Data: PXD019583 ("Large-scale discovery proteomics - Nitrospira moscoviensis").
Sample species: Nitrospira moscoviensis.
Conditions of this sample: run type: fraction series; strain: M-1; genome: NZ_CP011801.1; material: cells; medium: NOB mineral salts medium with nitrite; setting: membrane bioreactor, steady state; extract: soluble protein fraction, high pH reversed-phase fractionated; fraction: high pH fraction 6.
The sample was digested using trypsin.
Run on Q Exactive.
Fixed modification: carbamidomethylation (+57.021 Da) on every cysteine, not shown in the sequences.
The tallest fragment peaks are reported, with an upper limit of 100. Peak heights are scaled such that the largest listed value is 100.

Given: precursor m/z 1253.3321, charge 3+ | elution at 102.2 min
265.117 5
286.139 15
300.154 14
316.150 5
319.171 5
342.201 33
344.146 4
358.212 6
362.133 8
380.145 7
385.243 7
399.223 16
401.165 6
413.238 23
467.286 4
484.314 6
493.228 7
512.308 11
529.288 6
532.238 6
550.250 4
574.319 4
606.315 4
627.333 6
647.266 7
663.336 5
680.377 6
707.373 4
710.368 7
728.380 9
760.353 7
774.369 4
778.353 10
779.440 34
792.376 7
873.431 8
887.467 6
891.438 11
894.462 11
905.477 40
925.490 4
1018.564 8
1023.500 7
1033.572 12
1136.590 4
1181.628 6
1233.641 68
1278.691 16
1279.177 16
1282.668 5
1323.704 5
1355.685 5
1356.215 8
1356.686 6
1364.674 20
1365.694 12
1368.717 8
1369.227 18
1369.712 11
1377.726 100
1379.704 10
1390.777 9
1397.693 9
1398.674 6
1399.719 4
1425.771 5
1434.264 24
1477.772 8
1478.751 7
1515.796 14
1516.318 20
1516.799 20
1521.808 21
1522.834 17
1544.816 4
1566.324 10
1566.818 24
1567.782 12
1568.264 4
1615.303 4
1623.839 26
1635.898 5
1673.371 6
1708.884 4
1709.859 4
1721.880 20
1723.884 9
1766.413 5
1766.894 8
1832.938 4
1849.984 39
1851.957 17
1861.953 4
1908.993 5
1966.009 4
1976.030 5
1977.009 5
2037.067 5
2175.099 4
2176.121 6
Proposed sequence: LLDAVDTYIPTPQRPIDKPFLMPIEDVFTISGR [0.99]
Modifications: none; Formula: C173H273N41O50S; Intensity explained: 63%; Bond coverage: 20 of 32; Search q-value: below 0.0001; From protein: Elongation factor Tu (tufB, A0A0K2G9S8); Residues: 199-231; Residues the ladder does not order: P10-T11, P12-D17, P19-F20, F28-I30, S31-R33
Labelled peaks:
265.117  internal-TY
286.139  internal-DAV
300.154  internal-LDA
316.150  internal-VDT
319.171  y3
342.201  b3
344.146  internal-EDV
358.212  internal-PFL
362.133  internal-DTY-H2O
380.145  internal-DTY
385.243  a4
399.223  internal-LDAV
401.165  internal-DAVD
413.238  b4
484.314  a5
493.228  internal-DTYI
512.308  b5
627.333  b6
663.336  y6-NH3
680.377  y6
710.368  b7-H2O
728.380  b7
779.440  y7
873.431  b8-H2O
891.438  b8
894.462  y8
925.490  y16^2
1023.500  y9
1136.590  y10
1233.641  y11
1278.691  y22^2
1364.674  y12
1368.717  y24-H2O^2
1369.227  y24-NH3^2
1377.726  y24^2
1425.771  y25-NH3^2
1434.264  y25^2
1477.772  y13
1515.796  y26^2
1566.324  y27^2
1566.818  b14-NH3
1615.303  y28-NH3^2
1623.839  y28^2
1673.371  y29^2
1708.884  y30^2
1721.880  y15
1766.413  y31^2
1832.938  y16-NH3
1849.984  y16
1908.993  b17
2037.067  b18